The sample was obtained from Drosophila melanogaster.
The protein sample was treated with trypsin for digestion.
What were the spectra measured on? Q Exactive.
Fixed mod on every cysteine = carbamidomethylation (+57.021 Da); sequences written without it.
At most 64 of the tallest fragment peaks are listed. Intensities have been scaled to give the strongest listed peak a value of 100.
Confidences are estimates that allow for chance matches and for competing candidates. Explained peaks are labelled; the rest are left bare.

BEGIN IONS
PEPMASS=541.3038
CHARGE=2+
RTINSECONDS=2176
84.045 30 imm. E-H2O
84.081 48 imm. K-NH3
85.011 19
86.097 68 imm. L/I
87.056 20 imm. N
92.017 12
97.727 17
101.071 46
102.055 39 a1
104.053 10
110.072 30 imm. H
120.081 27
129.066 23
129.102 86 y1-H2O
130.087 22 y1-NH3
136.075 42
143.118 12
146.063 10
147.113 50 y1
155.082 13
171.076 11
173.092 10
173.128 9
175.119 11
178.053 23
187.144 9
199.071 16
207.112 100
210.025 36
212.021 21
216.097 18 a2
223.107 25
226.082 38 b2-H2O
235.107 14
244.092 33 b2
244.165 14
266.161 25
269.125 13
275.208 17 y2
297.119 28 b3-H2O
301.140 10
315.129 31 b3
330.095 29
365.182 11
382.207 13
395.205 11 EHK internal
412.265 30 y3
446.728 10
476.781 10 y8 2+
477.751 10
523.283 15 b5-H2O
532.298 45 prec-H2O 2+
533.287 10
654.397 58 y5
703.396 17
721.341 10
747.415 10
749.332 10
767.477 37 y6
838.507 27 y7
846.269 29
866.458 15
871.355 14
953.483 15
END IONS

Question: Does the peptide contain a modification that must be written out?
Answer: No modification to report.

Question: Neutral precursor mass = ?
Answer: The calculation (m/z − 1.00728) × 2 returns 1080.593 Da.

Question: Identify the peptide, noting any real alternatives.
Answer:
* ENALLEHKK, confident, 99%